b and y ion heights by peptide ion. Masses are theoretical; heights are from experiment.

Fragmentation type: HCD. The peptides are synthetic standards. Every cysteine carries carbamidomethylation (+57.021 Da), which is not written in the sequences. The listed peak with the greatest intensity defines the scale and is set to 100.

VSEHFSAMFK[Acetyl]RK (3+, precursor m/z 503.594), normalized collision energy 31
147.113 = 3 y1
187.108 = 7 b2
237.163 = 1 y3 2+
303.214 = 4 y2
310.698 = 7 y4 2+
376.218 = 8 y5 2+
411.736 = 5 y6 2+
453.209 = 4 b4
455.252 = 11 y7 2+
473.319 = 12 y3
528.787 = 31 y8 2+
597.316 = 61 y9 2+
600.278 = 2 b5
620.388 = 28 y4
661.837 = 25 y10 2+
681.835 = 1 b11 2+
687.310 = 3 b6
705.353 = 100 y11 2+
751.428 = 15 y5
758.347 = 8 b7
822.465 = 11 y6
889.387 = 2 b8
909.497 = 29 y7
1056.566 = 22 y8

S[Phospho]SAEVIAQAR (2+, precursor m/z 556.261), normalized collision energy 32
175.119 = 12 y1
246.156 = 6 y2
255.038 = 4 b2
326.075 = 10 b3
374.215 = 8 y3
445.252 = 44 y4
455.117 = 5 b4
558.336 = 71 y5
657.404 = 49 y6
786.447 = 100 y7
857.484 = 8 y8
944.516 = 4 y9

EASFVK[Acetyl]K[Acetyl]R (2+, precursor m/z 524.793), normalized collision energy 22
175.119 = 11 y1
201.087 = 13 b2
288.119 = 5 b3
307.703 = 8 y4 2+
345.224 = 29 y2
381.237 = 24 y5 2+
424.753 = 40 y6 2+
435.187 = 4 b4
460.272 = 4 y7 2+
515.330 = 100 y3
534.256 = 6 b5
614.398 = 58 y4
761.467 = 19 y5
848.499 = 26 y6

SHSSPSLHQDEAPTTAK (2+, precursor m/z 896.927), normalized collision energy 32
147.113 = 10 y1
218.150 = 15 y2
225.098 = 100 b2
312.130 = 33 b3
319.198 = 18 y3
399.162 = 20 b4
420.245 = 7 y4
517.298 = 50 y5
538.741 = 3 b10 2+
549.265 = 3 y10 2+
583.247 = 5 b6
588.335 = 18 y6
603.263 = 5 b11 2+
605.807 = 3 y11 2+
638.781 = 10 b12 2+
696.331 = 10 b7
697.849 = 17 y13 2+
717.378 = 13 y7
737.831 = 3 b14 2+
741.365 = 12 y14 2+
784.881 = 23 y15 2+
788.355 = 3 b15 2+
823.874 = 5 b16 2+
832.405 = 15 y8
833.390 = 18 b8
853.411 = 8 y16 2+
960.463 = 17 y9
961.449 = 13 b9
1076.476 = 13 b10
1097.522 = 23 y10
1205.518 = 12 b11
1210.606 = 3 y11
1276.555 = 30 b12
1297.638 = 5 y12
1394.691 = 37 y13
1481.723 = 12 y14
1568.755 = 15 y15

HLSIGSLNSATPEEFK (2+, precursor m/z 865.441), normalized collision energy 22
147.113 = 6 y1
251.150 = 79 b2
294.181 = 20 y2
338.182 = 11 b3
451.266 = 11 b4
508.288 = 7 b5
595.320 = 5 b6
649.319 = 40 y5
750.367 = 13 y6
796.912 = 12 y15 2+
821.404 = 5 y7
980.516 = 11 b10
1022.479 = 17 y9
1081.564 = 34 b11
1135.563 = 5 y10
1222.595 = 10 y11
1279.616 = 31 y12
1307.659 = 6 b13
1392.701 = 18 y13
1436.702 = 16 b14
1479.733 = 100 y14
1592.817 = 12 y15

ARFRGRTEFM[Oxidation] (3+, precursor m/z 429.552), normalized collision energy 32
166.053 = 64 y1
228.146 = 8 b2
266.161 = 12 b4 2+
313.122 = 12 y2
372.722 = 8 b6 2+
375.214 = 16 b3
423.246 = 8 b7 2+
487.768 = 16 b8 2+
561.302 = 100 b9 2+

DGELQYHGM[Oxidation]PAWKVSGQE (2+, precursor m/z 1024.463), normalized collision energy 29
173.056 = 6 b2
276.119 = 25 y2
302.098 = 75 b3
333.140 = 12 y3
415.182 = 38 b4
420.173 = 25 y4
519.241 = 38 y5
543.241 = 25 b5
608.259 = 12 b11 2+
647.336 = 94 y6
671.814 = 25 y12 2+
701.298 = 12 b12 2+
706.304 = 25 b6
753.346 = 25 y13 2+
814.880 = 94 b14 2+
817.375 = 12 y14 2+
833.415 = 50 y7
843.363 = 56 b7
858.396 = 38 b15 2+
873.917 = 12 y15 2+
900.385 = 44 b8
950.936 = 19 b17 2+
966.949 = 44 y17 2+
1001.505 = 94 y9
1047.420 = 100 b9
1205.562 = 19 y11
1215.510 = 38 b11
1342.621 = 12 y12
1401.589 = 25 b12